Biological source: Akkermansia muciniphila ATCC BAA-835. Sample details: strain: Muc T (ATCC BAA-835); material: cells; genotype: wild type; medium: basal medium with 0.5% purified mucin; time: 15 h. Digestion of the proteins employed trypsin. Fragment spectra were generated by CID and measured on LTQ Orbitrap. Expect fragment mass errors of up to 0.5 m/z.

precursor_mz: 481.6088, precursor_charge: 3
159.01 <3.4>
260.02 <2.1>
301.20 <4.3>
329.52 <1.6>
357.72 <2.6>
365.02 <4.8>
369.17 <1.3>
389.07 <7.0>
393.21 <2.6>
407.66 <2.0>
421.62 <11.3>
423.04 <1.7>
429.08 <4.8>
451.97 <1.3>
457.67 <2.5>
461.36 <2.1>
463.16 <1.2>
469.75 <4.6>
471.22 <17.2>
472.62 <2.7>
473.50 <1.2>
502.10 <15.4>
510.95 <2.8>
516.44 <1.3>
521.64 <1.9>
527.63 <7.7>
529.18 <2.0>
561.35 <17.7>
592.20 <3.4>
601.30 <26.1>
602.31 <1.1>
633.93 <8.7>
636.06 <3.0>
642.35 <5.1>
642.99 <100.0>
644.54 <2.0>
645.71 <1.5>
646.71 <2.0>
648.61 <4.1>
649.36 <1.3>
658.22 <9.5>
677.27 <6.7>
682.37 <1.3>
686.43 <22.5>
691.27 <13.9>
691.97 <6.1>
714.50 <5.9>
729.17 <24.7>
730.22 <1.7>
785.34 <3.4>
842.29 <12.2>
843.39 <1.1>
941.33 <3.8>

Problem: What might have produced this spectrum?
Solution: KGDEVEAIVLEIK - 99%

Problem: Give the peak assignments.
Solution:
260.02: y2
357.72: y6 2+
365.02: b7 2+
389.07: y3
393.21: y7 2+
421.62: b8 2+
457.67: y8 2+
471.22: b9 2+
502.10: y4
527.63: b10 2+
592.20: b11 2+
601.30: y5
602.31: y5 isotope
658.22: b6
729.17: b7
730.22: b7 isotope
785.34: y7
842.29: b8
843.39: b8 isotope
941.33: b9